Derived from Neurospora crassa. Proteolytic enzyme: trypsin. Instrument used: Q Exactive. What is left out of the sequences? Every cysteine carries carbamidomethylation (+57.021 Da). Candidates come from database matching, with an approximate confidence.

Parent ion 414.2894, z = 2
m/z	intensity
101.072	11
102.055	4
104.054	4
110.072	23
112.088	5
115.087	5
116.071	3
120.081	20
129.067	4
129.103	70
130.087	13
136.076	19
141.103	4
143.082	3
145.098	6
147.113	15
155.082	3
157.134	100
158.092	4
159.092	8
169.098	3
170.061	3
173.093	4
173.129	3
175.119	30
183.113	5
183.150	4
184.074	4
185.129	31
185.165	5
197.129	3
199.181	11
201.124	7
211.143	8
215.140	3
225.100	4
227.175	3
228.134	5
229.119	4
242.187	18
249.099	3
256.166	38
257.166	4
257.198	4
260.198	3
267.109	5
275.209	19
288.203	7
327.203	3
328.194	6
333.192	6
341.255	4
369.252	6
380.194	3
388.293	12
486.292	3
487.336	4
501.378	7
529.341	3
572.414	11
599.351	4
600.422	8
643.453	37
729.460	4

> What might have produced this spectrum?
AIAAILKK - firm

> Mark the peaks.
115.09 = int AA-CO, 129.10 = y1-H2O, 130.09 = y1-NH3, 143.08 = int AA, 147.11 = y1, 157.13 = a2, 185.13 = b2, 199.18 = int IL-CO, 227.18 = int IL, 242.19 = int LK, 256.17 = b3, 257.20 = y2-H2O, 275.21 = y2, 327.20 = b4, 369.25 = int IAAI, 388.29 = y3, 501.38 = y4, 572.41 = y5, 643.45 = y6

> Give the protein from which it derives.
Uncharacterized protein (NCU02972, Q1K949), residues 594 to 601.

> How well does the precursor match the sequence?
Compared with the calculated m/z (414.2893), the error amounts to +0.3 ppm.

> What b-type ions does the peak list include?
b2, b3 and b4.

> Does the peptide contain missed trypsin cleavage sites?
Yes, 1; the enzyme did not cut after K7.